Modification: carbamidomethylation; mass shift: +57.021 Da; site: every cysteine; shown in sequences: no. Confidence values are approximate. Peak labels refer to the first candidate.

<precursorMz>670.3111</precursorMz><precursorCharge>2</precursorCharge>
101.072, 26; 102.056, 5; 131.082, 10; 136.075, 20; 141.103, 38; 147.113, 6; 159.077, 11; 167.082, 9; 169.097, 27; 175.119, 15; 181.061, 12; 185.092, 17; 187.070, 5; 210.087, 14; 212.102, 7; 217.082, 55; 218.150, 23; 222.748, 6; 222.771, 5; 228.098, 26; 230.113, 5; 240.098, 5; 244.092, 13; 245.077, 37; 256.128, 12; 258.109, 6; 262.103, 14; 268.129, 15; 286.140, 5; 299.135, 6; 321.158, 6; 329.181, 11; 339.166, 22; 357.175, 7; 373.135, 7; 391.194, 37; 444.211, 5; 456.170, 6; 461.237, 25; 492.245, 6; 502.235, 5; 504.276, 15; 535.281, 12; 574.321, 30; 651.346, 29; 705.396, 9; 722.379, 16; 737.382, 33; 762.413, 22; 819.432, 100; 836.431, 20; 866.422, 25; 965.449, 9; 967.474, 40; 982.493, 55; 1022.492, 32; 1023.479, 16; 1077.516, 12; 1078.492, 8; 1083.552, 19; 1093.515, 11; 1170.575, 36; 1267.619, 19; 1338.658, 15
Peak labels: 147.113 y(1) +K; 218.150 y(2) +A; 461.237 y(4) +NE; 574.321 y(5) +L; 737.382 y(6) +Y; 866.422 y(7) +E; 967.474 y(8) +T; 245.077 b(2) +DE; 373.135 b(3) +Q; 329.181 y(3)-H2O; 444.211 y(4)-NH3; 1077.516 y(9)-H2O; 456.170 b(4)-H2O; 217.082 a(2); 339.166 internal-LNE-H2O; 357.175 internal-LNE; 391.194 internal-YLN; 101.072 imm(Q); 102.056 imm(E); 136.075 imm(Y)
Best hit: DEQTEYLNEAK
Confidence: highly likely
Modifications: none
Mass error: +10.2 ppm
Share of listed intensity explained: 37%
Bond coverage: 8 of 10
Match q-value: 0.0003

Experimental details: The sample was sourced from Verticillium dahliae JR2. Sample conditions: strain: JR2; material: mycelium; medium: simulated xylem medium; time: 2 days; extract: GFP pull-down eluate. The sample was digested using trypsin. Instrument | Q Exactive HF. Peaks come from MaxQuant's processed lists, in which most multiply charged fragments are given as 1+.